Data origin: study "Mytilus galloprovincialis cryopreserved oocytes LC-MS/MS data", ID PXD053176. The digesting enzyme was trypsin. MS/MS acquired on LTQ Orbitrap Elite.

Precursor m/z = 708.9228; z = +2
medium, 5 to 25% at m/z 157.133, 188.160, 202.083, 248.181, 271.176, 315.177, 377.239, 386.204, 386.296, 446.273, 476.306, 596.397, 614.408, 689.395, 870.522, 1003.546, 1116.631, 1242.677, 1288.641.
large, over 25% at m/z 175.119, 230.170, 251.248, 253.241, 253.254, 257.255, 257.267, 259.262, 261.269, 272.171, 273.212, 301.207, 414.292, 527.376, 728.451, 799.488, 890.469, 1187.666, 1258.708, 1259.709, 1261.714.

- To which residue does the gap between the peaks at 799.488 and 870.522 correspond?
  The match is alanine (A): gap 71.034, residue mass 71.037.

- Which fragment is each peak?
  y1 +R: 175.12
y4 +SAL: 446.27
y7 +AAT: 689.40
y9 +SN: 890.47
y10 +I: 1003.55
y11 +L: 1116.63
b1 +[TMT6plex]-A: 301.21
b2 +L: 414.29
b3 +I: 527.38
b4 +S: 614.41
b5 +N: 728.45
b6 +A: 799.49
b7 +A: 870.52
y2-NH3: 271.18
b4-H2O: 596.40
a1: 273.21
a2: 386.30
int(ISNA): 386.20
whole tag: 230.17

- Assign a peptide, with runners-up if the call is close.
  [TMT6plex]-ALISNAATSALR
Match confidence: 0.99
Lower-ranked matches: none in contention

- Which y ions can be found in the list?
  y1, y4, y7, y9, y10 and y11.

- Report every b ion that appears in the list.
  b1, b2, b3, b4, b5, b6 and b7.